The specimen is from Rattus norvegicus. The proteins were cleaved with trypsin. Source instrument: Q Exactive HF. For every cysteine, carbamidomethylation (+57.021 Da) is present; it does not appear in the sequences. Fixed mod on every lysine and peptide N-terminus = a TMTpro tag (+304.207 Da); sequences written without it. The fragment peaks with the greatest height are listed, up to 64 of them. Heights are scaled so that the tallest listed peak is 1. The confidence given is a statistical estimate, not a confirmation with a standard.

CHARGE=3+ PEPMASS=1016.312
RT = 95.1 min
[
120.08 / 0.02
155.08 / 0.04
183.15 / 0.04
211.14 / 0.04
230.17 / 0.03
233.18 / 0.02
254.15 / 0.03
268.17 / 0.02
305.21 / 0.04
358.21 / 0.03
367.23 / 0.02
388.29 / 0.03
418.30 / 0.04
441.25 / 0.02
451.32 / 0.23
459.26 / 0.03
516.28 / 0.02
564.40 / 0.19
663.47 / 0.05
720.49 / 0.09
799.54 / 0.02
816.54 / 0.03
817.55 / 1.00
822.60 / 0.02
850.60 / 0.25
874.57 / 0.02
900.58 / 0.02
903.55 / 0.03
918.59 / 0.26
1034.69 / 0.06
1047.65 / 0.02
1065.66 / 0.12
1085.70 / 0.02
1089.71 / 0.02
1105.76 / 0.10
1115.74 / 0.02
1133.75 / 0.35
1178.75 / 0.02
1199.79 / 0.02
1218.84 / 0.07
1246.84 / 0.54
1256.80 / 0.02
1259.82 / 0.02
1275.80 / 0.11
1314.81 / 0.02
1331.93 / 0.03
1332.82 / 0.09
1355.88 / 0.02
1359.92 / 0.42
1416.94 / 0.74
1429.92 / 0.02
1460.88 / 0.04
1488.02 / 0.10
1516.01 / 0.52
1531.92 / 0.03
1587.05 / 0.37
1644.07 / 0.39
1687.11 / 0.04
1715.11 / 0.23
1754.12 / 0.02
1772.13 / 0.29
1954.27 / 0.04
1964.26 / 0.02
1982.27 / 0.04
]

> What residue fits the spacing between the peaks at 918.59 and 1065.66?
gap=147.07; residue=phenylalanine (F); residue mass=147.07

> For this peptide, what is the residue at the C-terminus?
It is lysine (K).

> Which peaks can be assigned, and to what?
817.55 y5
1416.94 b8
1246.84 b6
1516.01 b9
1359.92 b7
1644.07 b11
1587.05 b10
1133.75 b5
1772.13 b13
918.59 y6
850.60 b2
451.32 y1
1715.11 b12
564.40 y2
1065.66 y7
1275.80 y9
1488.02 a9
1105.76 a5
720.49 y4
1332.82 y10
1218.84 a6
1034.69 b4
663.47 y3
418.30 b1
1460.88 y12
1982.27 b15
211.14 internal PL
155.08 internal GP
1954.27 a15
1687.11 a12
183.15 internal PL-CO
305.21 cleaved tag
254.15 internal PGV
1331.93 a7
358.21 internal PLF
1531.92 y13
459.26 internal PLFT
268.17 internal GPL
1047.65 y7-H2O
1314.81 y10-H2O
822.60 a2
900.58 y6-H2O
1754.12 b13-H2O
1115.74 b5-H2O
1178.75 y8
120.08 immonium F
1964.26 b15-H2O

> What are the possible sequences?
1) LKPSVIIGVAGAGPLFTPGVIK | high

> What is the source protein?
Malic enzyme (Me2, A0A0G2K502), residues 398 to 419.